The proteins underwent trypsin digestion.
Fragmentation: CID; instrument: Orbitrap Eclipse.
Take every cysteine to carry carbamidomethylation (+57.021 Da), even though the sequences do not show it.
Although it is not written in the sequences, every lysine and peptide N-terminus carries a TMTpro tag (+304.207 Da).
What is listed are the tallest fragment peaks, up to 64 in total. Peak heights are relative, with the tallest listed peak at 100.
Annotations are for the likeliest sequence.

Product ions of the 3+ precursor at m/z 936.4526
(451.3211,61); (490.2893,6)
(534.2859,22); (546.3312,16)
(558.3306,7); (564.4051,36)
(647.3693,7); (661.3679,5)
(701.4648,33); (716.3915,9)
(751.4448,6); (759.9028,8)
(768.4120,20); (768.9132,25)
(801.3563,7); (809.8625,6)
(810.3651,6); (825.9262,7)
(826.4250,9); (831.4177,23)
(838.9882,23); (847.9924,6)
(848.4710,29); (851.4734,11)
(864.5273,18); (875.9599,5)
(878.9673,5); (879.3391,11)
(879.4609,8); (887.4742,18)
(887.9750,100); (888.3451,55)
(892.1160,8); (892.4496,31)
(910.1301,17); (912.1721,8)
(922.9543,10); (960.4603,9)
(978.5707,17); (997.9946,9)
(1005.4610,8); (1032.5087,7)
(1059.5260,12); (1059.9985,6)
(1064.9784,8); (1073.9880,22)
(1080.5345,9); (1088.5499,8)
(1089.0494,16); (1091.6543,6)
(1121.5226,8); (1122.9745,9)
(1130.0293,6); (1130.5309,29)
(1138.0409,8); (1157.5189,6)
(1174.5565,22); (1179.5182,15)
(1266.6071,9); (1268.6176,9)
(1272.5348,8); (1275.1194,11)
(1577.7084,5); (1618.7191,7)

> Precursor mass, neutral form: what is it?
2806.336 Da, obtained as 3 × (m/z − 1.00728).

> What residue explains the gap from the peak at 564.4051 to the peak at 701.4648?
The spacing comes out at 137.0597. That corresponds to histidine (H), residue mass 137.0589.

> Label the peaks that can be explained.
451.3211 [y1] | 564.4051 [y2] | 701.4648 [y3] | 864.5273 [y4] | 978.5707 [y5] | 1091.6543 [y6] | 546.3312 [y6++] | 768.4120 [y10++] | 825.9262 [y11++] | 534.2859 [b2] | 647.3693 [b3] | 1272.5348 [b8] | 759.9028 [y10-NH3++] | 1088.5499 [y16-H3PO4++] | 716.3915 [b4-H3PO4] | 831.4177 [b5-H3PO4] | 960.4603 [b6-H3PO4] | 1059.5260 [b7-H3PO4] | 1174.5565 [b8-H3PO4] | 1618.7191 [b12-H3PO4] | 1130.0293 [b17-H3PO4++] | 768.9132 [y10++ iso1] | 826.4250 [y11++ iso1] | 1089.0494 [y16-H3PO4++ iso1]

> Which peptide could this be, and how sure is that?
NDLS(+79.97)DEVDNTNDINYHIK (high)

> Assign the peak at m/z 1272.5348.
m/z 1272.5348 is identified as b8, representing the first 8 residues (NDLSDEVD), charge 1+.